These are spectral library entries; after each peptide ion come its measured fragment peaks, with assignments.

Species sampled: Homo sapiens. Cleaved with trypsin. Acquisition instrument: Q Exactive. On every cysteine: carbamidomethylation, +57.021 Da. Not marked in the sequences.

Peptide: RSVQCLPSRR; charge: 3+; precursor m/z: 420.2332
149.024;100
175.120;70 "y1"
133.044;47 "imm C(cam)"
498.281;43 "y4-NH3"
471.269;40 "b4"
551.795;28 "y9^2"
631.299;28 "b5"
515.306;27 "y4"
451.487;26
112.088;23 "imm R-NH3"
603.305;23 "a5"
112.870;23
414.557;20 "p-NH3^3"
101.072;19 "imm Q"
343.210;11 "b3"
Posterior probability: 99%